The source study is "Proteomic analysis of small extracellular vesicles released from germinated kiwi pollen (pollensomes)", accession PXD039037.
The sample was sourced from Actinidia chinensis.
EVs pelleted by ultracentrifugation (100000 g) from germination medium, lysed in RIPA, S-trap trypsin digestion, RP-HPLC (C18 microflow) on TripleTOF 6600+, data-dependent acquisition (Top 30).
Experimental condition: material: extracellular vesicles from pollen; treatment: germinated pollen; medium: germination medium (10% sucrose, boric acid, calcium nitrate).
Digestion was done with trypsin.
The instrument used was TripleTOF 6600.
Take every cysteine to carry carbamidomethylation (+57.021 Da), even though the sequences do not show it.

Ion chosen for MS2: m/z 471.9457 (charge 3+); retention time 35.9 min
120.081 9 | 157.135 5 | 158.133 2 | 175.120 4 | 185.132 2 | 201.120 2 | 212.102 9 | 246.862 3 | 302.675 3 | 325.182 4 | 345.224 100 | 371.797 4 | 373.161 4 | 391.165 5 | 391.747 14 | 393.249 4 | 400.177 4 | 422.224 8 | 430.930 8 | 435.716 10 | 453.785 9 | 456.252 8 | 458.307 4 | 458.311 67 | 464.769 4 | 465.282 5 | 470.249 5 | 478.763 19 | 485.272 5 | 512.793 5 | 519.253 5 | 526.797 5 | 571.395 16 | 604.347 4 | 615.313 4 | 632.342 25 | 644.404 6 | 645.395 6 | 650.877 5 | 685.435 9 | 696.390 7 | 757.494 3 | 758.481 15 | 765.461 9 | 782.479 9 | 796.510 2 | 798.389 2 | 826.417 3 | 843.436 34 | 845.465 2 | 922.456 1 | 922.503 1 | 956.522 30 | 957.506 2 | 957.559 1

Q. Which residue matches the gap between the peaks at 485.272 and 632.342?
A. Delta = 147.070; match: phenylalanine (F) (residue mass 147.068).

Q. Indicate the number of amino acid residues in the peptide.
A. A total of 12 residues.

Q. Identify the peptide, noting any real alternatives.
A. LKNEFPNLLGIR, secure, 99%

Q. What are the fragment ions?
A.
345.224	y3
843.436	b7
956.522	b8
632.342	b5
478.763	b8++
571.395	y5
391.747	y7++
765.461	y7-NH3
120.081	immonium F
212.102	internal-PN
685.435	y6
422.224	b7++
465.282	y8++
470.249	b8-NH3++
485.272	b4
526.797	b9-NH3++
650.877	y11++
519.253	internal-KNEF
175.120	y1
604.347	a5
458.307	y4
615.313	b5-NH3
826.417	b7-NH3